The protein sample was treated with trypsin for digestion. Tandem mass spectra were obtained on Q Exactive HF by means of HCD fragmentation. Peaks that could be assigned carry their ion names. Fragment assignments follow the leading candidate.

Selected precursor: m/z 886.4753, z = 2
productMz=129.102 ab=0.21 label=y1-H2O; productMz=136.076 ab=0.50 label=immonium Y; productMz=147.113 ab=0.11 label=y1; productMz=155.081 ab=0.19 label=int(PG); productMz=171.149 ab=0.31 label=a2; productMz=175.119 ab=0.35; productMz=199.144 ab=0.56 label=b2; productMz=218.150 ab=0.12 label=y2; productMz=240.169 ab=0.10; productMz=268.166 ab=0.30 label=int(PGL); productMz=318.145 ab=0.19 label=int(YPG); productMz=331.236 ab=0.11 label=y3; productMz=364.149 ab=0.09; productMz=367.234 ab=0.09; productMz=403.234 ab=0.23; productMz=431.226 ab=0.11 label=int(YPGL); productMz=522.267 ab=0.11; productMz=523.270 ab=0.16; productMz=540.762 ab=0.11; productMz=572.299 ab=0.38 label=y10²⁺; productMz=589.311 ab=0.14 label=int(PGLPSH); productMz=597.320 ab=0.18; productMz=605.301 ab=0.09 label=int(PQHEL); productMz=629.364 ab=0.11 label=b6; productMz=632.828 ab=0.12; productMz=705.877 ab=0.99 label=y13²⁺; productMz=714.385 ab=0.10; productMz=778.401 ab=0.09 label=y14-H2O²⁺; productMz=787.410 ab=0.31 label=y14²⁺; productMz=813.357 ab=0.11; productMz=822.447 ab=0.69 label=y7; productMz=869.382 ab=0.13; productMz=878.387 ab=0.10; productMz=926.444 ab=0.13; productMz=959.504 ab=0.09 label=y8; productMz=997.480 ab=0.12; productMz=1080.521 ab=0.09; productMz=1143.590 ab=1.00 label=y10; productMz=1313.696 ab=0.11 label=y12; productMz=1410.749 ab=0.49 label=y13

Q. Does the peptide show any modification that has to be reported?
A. The answer is no.

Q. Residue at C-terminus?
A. Lysine, K.

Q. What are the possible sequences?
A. VVYPGLPSHPQHELAK
Reliability: 0.99

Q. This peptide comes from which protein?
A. Cystathionine gamma-lyase (CTH, A0A9L0R180), residues 316 to 331 (not unique: other genes encoding it, 1).

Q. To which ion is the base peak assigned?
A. For m/z 1143.590, the assignment is y10: the last 10 residues (PSHPQHELAK), charge 1+.